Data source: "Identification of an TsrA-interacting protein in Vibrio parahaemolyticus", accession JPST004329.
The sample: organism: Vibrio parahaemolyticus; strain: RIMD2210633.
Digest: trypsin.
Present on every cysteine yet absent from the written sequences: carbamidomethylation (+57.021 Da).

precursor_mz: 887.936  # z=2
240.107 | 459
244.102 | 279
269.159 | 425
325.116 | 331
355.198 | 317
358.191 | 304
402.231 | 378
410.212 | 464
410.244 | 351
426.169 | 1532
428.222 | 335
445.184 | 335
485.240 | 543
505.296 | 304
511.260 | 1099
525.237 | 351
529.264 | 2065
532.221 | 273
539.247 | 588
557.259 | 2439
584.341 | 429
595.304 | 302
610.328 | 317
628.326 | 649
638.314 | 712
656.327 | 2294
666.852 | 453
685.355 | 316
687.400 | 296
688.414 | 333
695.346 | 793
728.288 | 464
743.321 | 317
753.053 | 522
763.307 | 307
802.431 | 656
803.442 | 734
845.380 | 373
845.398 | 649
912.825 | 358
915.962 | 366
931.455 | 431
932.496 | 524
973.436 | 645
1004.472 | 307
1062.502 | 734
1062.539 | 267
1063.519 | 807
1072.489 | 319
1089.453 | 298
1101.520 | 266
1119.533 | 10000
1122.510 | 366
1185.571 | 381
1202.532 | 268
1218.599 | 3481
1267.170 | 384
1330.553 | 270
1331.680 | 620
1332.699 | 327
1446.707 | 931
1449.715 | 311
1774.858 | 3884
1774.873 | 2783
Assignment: EAGADIVGMEDLAEQVK
Conf.: confident, 99%
Not ruled out: n/a
Theoretical neutral mass: 1773.8455 Da
Intensity explained: 62%
Backbone bonds with an ion: 8 of 16
Fragment annotation:
240.107 | 459 (unassigned)
244.102 | 279 (unassigned)
269.159 | 425 (unassigned)
325.116 | 331 (unassigned)
355.198 | 317 (unassigned)
358.191 | 304 (unassigned)
402.231 | 378 (unassigned)
410.212 | 464 (unassigned)
410.244 | 351 (unassigned)
426.169 | 1532 (b5-H2O)
428.222 | 335 (unassigned)
445.184 | 335 (unassigned)
485.240 | 543 (unassigned)
505.296 | 304 (unassigned)
511.260 | 1099 (unassigned)
525.237 | 351 (unassigned)
529.264 | 2065 (a6)
532.221 | 273 (unassigned)
539.247 | 588 (b6-H2O)
557.259 | 2439 (b6)
584.341 | 429 (unassigned)
595.304 | 302 (unassigned)
610.328 | 317 (unassigned)
628.326 | 649 (a7)
638.314 | 712 (b7-H2O)
656.327 | 2294 (b7)
666.852 | 453 (unassigned)
685.355 | 316 (unassigned)
687.400 | 296 (y6)
688.414 | 333 (unassigned)
695.346 | 793 (b8-H2O)
728.288 | 464 (unassigned)
743.321 | 317 (unassigned)
753.053 | 522 (unassigned)
763.307 | 307 (unassigned)
802.431 | 656 (y7)
803.442 | 734 (unassigned)
845.380 | 373 (unassigned)
845.398 | 649 (unassigned)
912.825 | 358 (unassigned)
915.962 | 366 (unassigned)
931.455 | 431 (y8)
932.496 | 524 (unassigned)
973.436 | 645 (b10)
1004.472 | 307 (unassigned)
1062.502 | 734 (y9)
1062.539 | 267 (unassigned)
1063.519 | 807 (unassigned)
1072.489 | 319 (unassigned)
1089.453 | 298 (unassigned)
1101.520 | 266 (y10-H2O)
1119.533 | 10000 (y10)
1122.510 | 366 (unassigned)
1185.571 | 381 (unassigned)
1202.532 | 268 (unassigned)
1218.599 | 3481 (y11)
1267.170 | 384 (unassigned)
1330.553 | 270 (unassigned)
1331.680 | 620 (y12)
1332.699 | 327 (unassigned)
1446.707 | 931 (y13)
1449.715 | 311 (unassigned)
1774.858 | 3884 (precursor)
1774.873 | 2783 (unassigned)